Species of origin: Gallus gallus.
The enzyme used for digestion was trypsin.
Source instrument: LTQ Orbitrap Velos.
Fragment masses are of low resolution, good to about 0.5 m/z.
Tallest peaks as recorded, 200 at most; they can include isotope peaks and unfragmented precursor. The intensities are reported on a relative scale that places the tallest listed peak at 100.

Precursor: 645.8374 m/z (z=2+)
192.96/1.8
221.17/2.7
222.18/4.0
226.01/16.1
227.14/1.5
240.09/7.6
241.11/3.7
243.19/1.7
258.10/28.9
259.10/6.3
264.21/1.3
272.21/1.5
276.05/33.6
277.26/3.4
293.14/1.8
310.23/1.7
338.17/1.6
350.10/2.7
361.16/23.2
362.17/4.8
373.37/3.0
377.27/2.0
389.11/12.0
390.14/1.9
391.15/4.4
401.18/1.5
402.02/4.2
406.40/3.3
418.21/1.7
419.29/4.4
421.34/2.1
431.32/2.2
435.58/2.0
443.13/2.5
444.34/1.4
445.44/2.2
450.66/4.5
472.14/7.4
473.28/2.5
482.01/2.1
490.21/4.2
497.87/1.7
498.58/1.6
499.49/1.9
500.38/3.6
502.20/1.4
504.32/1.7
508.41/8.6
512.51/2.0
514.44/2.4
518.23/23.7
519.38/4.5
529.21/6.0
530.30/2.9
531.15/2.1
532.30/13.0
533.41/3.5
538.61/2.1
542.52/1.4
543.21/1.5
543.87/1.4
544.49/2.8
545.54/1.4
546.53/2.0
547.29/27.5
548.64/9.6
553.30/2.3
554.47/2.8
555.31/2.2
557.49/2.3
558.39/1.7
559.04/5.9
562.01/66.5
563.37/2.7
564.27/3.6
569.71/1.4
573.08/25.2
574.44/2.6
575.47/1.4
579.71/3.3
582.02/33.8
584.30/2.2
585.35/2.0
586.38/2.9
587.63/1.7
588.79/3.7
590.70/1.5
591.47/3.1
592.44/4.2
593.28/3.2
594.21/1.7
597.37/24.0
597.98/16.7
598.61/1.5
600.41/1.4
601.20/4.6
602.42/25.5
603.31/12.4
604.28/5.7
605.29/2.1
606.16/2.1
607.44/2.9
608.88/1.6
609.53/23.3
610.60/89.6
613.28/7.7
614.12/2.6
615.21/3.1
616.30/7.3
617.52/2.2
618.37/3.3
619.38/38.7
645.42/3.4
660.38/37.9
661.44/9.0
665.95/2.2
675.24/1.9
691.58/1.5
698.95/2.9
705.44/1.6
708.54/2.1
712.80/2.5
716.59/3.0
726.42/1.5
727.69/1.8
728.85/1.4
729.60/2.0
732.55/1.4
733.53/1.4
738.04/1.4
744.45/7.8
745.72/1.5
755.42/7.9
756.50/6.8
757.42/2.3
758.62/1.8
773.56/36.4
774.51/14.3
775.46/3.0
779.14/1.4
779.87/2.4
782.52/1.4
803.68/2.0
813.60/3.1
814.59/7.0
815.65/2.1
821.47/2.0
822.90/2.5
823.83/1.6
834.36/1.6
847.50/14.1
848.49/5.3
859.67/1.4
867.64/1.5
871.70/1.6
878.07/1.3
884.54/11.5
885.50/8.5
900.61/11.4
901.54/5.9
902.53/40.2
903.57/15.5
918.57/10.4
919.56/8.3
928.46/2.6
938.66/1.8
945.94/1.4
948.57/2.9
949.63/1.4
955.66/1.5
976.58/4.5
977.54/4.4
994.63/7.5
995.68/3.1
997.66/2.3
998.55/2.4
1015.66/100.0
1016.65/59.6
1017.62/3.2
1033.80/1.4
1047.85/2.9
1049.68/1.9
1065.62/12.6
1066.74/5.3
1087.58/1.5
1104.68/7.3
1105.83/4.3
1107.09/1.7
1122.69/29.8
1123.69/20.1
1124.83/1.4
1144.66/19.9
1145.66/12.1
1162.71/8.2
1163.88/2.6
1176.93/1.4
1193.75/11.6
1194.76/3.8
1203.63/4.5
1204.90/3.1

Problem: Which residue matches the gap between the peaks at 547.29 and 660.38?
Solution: Peak-to-peak difference 113.09; matches leucine or isoleucine (L/I), residue mass 113.08.

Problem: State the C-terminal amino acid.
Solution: Lysine [K].

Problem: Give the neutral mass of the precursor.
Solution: In daltons, 1289.660, from (m/z − 1.00728) × 2.

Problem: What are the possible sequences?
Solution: PAGYEILRDEK
Estimated confidence: 0.99
Could also be: -

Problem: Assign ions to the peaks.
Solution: y2 = 276.05, y3 = 391.15, y4 = 547.29, y5 = 660.38, y6 = 773.56, y7 = 902.53, y8 = 1065.62, y9 = 1122.69, y9^2 = 562.01, y10 = 1193.75, y10^2 = 597.37, b3 = 226.01, b4 = 389.11, b5 = 518.23, b7 = 744.45, b8 = 900.61, b9 = 1015.66, b9^2 = 508.41, b10 = 1144.66, b10^2 = 573.08, y2-H2O = 258.10, y6-H2O = 755.42, y7-H2O = 884.54, y9-H2O = 1104.68, b6-H2O = 613.28, b9-NH3 = 998.55, a4 = 361.16, b4 M+1 = 390.14, b5 M+1 = 519.38, b6-H2O M+1 = 614.12, y5 M+1 = 661.44, y6 M+1 = 774.51, b8 M+1 = 901.54, y7 M+1 = 903.57, b9 M+1 = 1016.65, y8 M+1 = 1066.74, y9-H2O M+1 = 1105.83, y9 M+1 = 1123.69, b10 M+1 = 1145.66, y10 M+1 = 1194.76

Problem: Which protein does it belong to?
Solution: Zona pellucida glycoprotein 1 (ZP1, A0A8V0Z7G6), residues 170 to 180.